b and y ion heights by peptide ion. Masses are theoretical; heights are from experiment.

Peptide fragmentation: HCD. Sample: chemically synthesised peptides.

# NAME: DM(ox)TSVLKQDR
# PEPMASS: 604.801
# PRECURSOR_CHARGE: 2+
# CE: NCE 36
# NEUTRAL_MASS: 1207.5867
175.119 <4402> (y1)
263.070 <4407> (b2)
290.146 <892> (y2)
330.195 <737> (y5²⁺)
364.117 <1107> (b3)
379.730 <498> (y6²⁺)
418.204 <3188> (y3)
423.246 <1490> (y7²⁺)
451.149 <329> (b4)
473.769 <1809> (y8²⁺)
546.299 <5728> (y4)
547.287 <1429> (y9²⁺)
659.383 <10000> (y5)
758.452 <5293> (y6)
845.484 <7305> (y7)
946.532 <7100> (y8)
//

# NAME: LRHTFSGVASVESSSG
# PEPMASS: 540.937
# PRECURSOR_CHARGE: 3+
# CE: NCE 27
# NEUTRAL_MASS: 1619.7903
163.071 <9531> (y2)
250.103 <1251> (y3)
328.187 <902> (b5²⁺)
337.135 <953> (y4)
371.703 <1157> (b6²⁺)
400.214 <2261> (b7²⁺)
449.748 <4077> (b8²⁺)
485.267 <5015> (b9²⁺)
528.783 <9531> (b10²⁺)
578.317 <2822> (b11²⁺)
642.838 <10000> (b12²⁺)
686.354 <3728> (b13²⁺)
729.870 <1100> (b14²⁺)
799.421 <1359> (b7)
898.489 <2014> (b8)
969.526 <1208> (b9)
1056.558 <1034> (b10)
//

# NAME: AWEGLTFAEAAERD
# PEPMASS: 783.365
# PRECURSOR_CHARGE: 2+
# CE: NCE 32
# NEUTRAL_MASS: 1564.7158
134.045 <205> (y1)
258.124 <8472> (b2)
290.146 <1210> (y2)
419.188 <798> (y3)
444.188 <1855> (b4)
490.226 <1384> (y4)
557.272 <624> (b5)
561.263 <2852> (y5)
658.320 <343> (b6)
690.305 <2455> (y6)
761.342 <4849> (y7)
876.425 <455> (b8)
908.411 <6079> (y8)
1009.458 <10000> (y9)
1122.543 <1456> (y10)
1179.564 <6748> (y11)
1308.607 <4961> (y12)
//

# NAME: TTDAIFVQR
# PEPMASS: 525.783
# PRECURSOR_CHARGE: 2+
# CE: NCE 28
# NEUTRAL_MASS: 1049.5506
203.103 <3601> (b2)
275.161 <43> (y4²⁺)
303.178 <885> (y2)
318.130 <2301> (b3)
331.703 <122> (y5²⁺)
367.221 <31> (y6²⁺)
389.167 <3088> (b4)
402.246 <1876> (y3)
475.259 <224> (y8²⁺)
502.251 <579> (b5)
549.314 <9644> (y4)
649.319 <101> (b6)
662.398 <4519> (y5)
733.436 <3428> (y6)
748.388 <43> (b7)
848.462 <10000> (y7)
949.510 <601> (y8)
//

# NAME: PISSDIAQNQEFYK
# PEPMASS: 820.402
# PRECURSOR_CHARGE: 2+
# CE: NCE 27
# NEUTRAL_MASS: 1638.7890
147.113 <1854> (y1)
211.144 <7319> (b2)
298.176 <3362> (b3)
310.176 <2500> (y2)
385.208 <786> (b4)
457.245 <1636> (y3)
500.235 <5703> (b5)
514.246 <568> (y8²⁺)
586.287 <1250> (y4)
613.319 <3066> (b6)
684.356 <1216> (b7)
714.346 <1171> (y5)
828.389 <3169> (y6)
956.447 <3083> (y7)
1027.484 <7852> (y8)
1140.568 <2242> (y9)
1183.559 <920> (b11)
1255.595 <1489> (y10)
1330.627 <502> (b12)
1342.627 <2131> (y11)
1429.659 <10000> (y12)
1542.743 <956> (y13)
//

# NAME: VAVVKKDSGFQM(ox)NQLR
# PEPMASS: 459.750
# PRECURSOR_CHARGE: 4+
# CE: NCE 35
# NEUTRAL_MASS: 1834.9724
144.605 <44> (y2²⁺)
171.113 <10000> (b2)
175.119 <6733> (y1)
208.634 <76> (y3²⁺)
265.656 <86> (y4²⁺)
270.181 <2769> (b3)
288.203 <7515> (y2)
339.174 <210> (y5²⁺)
344.534 <103> (b10³⁺)
369.250 <319> (b4)
370.737 <108> (b7²⁺)
387.221 <207> (b11³⁺)
416.262 <4795> (y3)
436.232 <123> (b12³⁺)
489.917 <102> (y12³⁺)
522.940 <106> (y13³⁺)
530.305 <6152> (y4)
580.327 <625> (b11²⁺)
670.325 <208> (y11²⁺)
677.340 <1267> (y5)
710.866 <96> (b13²⁺)
740.466 <70> (b7)
783.906 <124> (y13²⁺)
805.398 <227> (y6)
827.499 <87> (b8)
884.520 <88> (b9)
1031.588 <108> (b10)
1211.547 <73> (y10)
//

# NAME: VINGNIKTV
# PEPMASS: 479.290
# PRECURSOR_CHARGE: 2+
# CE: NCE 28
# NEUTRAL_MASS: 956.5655
118.086 <443> (y1)
213.160 <3530> (b2)
219.134 <997> (y2)
327.203 <481> (b3)
347.229 <1719> (y3)
373.214 <159> (y7²⁺)
384.224 <95> (b4)
420.751 <235> (b8²⁺)
429.756 <412> (y8²⁺)
460.313 <450> (y4)
498.267 <275> (b5)
574.356 <303> (y5)
611.351 <490> (b6)
631.377 <1517> (y6)
739.446 <118> (b7)
745.420 <10000> (y7)
840.494 <409> (b8)
858.504 <1378> (y8)
//

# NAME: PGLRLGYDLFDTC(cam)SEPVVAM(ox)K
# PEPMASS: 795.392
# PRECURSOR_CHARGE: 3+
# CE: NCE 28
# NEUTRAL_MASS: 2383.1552
147.113 <1176> (y1)
155.081 <452> (b2)
268.166 <432> (b3)
294.148 <1617> (y2)
330.691 <1536> (y6²⁺)
365.185 <4617> (y3)
424.267 <800> (b4)
436.735 <4939> (b8²⁺)
464.254 <2688> (y4)
493.277 <3020> (b9²⁺)
518.744 <1241> (y9²⁺)
537.351 <412> (b5)
563.322 <373> (y5)
566.811 <911> (b10²⁺)
569.268 <443> (y10²⁺)
594.372 <375> (b6)
624.325 <7495> (b11²⁺)
660.375 <10000> (y6)
674.848 <2401> (b12²⁺)
754.864 <1145> (b13²⁺)
757.436 <885> (b7)
798.380 <744> (b14²⁺)
862.901 <2184> (b15²⁺)
872.462 <4780> (b8)
876.450 <5610> (y8)
911.427 <603> (b16²⁺)
960.962 <839> (b17²⁺)
985.547 <5146> (b9)
1010.496 <615> (b18²⁺)
1036.480 <3496> (y9)
1132.615 <2900> (b10)
1137.528 <1770> (y10)
1247.642 <2607> (b11)
1252.555 <1864> (y11)
1348.690 <1031> (b12)
1399.623 <474> (y12)
1724.795 <408> (b15)
//